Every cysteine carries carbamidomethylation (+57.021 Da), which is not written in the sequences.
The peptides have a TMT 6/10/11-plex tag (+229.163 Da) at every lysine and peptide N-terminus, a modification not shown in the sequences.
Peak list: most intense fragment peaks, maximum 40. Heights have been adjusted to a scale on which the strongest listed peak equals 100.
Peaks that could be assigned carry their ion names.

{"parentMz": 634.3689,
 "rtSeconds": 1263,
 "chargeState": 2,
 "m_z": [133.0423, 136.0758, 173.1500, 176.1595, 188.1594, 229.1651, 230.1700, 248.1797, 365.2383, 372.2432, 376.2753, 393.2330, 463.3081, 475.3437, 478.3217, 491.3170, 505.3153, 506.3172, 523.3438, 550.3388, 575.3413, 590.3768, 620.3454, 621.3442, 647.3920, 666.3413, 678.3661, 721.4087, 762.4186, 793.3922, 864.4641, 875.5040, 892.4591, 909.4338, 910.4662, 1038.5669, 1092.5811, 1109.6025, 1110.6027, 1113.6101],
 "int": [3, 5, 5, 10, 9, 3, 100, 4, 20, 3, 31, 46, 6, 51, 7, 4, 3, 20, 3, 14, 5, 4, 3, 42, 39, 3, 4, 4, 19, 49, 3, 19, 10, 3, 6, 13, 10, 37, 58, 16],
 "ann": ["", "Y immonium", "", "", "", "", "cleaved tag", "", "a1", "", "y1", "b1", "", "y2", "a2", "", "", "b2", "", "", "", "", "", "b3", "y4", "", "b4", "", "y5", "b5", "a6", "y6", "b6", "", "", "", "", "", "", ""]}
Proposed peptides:
1) YIDGDVK - very strong
Modifications: only the fixed ones
Molecular formula: C52[13C]8H96N10[15N]2O17
Calculated monoisotopic mass: 1266.7225 Da
Mass error: +0.6 ppm
Explained intensity: 67%
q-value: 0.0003
From protein: Glutathione S-transferase class-mu 26 kDa isozyme (P08515)
Organism: Schistosoma japonicum
Neutral mass: 1266.723 Da
Order not shown by the fragments: none

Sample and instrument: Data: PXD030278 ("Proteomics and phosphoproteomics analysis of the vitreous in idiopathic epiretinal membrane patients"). The sample was prepared from Homo sapiens. The proteins had been digested by trypsin. The mass spectrometer used was Orbitrap Exploris 480, with HCD as the fragmentation method.